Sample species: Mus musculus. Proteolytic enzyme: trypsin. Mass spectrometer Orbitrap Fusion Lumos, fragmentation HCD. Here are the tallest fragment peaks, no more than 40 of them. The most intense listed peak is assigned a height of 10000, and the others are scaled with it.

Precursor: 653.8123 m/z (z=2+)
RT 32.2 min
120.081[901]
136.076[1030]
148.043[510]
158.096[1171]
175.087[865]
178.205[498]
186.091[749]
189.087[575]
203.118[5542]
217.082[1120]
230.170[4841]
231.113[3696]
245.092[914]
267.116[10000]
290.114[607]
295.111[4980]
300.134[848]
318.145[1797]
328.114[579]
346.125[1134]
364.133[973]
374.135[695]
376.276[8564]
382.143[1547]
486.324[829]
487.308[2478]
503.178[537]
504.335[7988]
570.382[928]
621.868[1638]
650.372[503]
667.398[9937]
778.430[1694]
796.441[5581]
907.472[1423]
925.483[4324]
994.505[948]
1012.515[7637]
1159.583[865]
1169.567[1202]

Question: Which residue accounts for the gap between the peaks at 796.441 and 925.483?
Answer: The observed gap, 129.042, agrees with the residue mass of glutamate (E), 129.043.

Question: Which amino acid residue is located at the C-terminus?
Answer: Lysine (K)

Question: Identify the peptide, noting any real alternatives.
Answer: M(ox)FSEEYQK(tmt)
Reliability: secure

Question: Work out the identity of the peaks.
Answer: F immonium 120.081; Y immonium 136.076; int. SE-CO 189.087; int. SE 217.082; tag ion 230.170; b2-CH4SO 231.113; a2 267.116; b2 295.111; b3-CH4SO 318.145; int. SEE-H2O 328.114; int. SEE 346.125; b3-H2O 364.133; y1 376.276; b3 382.143; y2-H2O 486.324; y2-NH3 487.308; y2 504.335; y3-NH3 650.372; y3 667.398; y4-H2O 778.430; y4 796.441; y5-H2O 907.472; y5 925.483; y6-H2O 994.505; y6 1012.515; y7 1159.583

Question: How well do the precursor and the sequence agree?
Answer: The m/z calculates to 653.8130, so the error is -1.0 ppm.

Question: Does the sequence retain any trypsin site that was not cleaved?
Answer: None present.